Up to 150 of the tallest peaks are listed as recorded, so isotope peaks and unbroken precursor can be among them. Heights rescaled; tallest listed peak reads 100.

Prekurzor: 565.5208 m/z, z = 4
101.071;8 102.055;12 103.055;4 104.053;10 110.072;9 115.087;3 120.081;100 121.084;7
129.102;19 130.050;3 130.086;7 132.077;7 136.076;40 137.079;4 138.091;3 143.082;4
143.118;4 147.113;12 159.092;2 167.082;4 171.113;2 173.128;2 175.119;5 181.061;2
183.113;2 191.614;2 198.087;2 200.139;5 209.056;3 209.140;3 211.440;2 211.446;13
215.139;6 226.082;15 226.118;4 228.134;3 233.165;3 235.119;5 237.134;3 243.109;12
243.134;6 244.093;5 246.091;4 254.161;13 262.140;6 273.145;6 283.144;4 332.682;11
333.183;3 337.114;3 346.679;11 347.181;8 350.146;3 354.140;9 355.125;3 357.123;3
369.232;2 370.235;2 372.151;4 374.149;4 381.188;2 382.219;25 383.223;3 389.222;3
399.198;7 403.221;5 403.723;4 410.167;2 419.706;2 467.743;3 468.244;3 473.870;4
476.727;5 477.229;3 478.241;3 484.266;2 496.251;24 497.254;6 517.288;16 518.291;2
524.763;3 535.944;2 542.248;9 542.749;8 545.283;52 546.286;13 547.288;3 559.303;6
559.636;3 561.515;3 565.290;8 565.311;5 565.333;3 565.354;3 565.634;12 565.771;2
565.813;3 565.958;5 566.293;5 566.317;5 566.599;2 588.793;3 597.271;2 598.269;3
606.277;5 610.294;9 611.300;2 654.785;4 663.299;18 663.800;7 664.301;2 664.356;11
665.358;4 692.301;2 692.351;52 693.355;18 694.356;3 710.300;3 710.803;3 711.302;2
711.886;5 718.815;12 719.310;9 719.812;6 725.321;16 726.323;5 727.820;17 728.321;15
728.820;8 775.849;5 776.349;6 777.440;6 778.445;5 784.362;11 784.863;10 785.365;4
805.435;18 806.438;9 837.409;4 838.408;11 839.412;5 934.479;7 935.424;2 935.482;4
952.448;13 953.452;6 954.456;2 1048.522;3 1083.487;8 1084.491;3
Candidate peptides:
* RPQYFIENQMNIDNPHDK	confident, 99%
Mods: none
Elemental formula: C98H147N29O31S
Calculated mass: 2258.0539 Da
Mass error: +0.1 ppm
Intensity explained: 81%
Cleavages seen: 16 of 17
Protein match: Cyclic-di-AMP phosphodiesterase PgpH (pgpH, P46344)
Residues: 540-557
Observed mass: 2258.054 Da
Order not shown by the fragments: R1-P2
Matched peaks:
ion	m/z
y1	147.113
y2	262.140
y3	399.198
y4	496.251
y5	610.294
y6	725.321
y7	838.408
y7(2+)	419.706
y8	952.448
y8(2+)	476.727
y9	1083.487
y9(2+)	542.248
y10(2+)	606.277
y11(2+)	663.299
y12(2+)	727.820
y13(2+)	784.362
b2	254.161
b3	382.219
b3(2+)	191.614
b4	545.283
b4(2+)	273.145
b5	692.351
b5(2+)	346.679
b6	805.435
b6(2+)	403.221
b7	934.479
b7(2+)	467.743
b8	1048.522
b8(2+)	524.763
b9(2+)	588.793
y1-H2O	129.102
y1-NH3	130.086
y3-H2O	381.188
y4-H2O	478.241
y8-NH3	935.424
y10-H2O(2+)	597.271
y11-NH3(2+)	654.785
y12-H2O(2+)	718.815
y13-NH3(2+)	775.849
b2-NH3	237.134
a4	517.288
a5	664.356
a6	777.440
int(NI-CO)	200.139
int(IE-CO)	215.139
int(EN-H2O)	226.082
int(PQ)	226.118
int(NI)	228.134
int(PH)	235.119
int(NQ)	243.109
int(IE)	243.134
int(EN)	244.093
int(MN)	246.091
int(PHD)	350.146
int(ENQ-H2O)	354.140
int(ENQ)	372.151
int(NQM)	374.149
Imm-Q	101.071
Imm-E	102.055
Imm-M	104.053
Imm-H	110.072
Imm-F	120.081
Imm-Y	136.076
Imm-F+i	121.084
Imm-Y+i	137.079
b5(2+)+i	347.181
b3+i	383.223
b6(2+)+i	403.723
b7(2+)+i	468.244
y8(2+)+i	477.229
y4+i	497.254
a4+i	518.291
y9(2+)+i	542.749
b4+i	546.286
b4+2i	547.288
y5+i	611.300
y11(2+)+i	663.800
y11(2+)+2i	664.301
a5+i	665.358
b5+i	693.355
b5+2i	694.356
y6+i	726.323
y12(2+)+i	728.321
y12(2+)+2i	728.820
y13-NH3(2+)+i	776.349
a6+i	778.445
y13(2+)+i	784.863
y13(2+)+2i	785.365
b6+i	806.438
y7+i	839.412
b7+i	935.482
y8+i	953.452
y8+2i	954.456
y9+i	1084.491

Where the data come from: Species: Bacillus subtilis subsp. subtilis str. 168. Digestion of the proteins employed trypsin. Instrument | Q Exactive HF.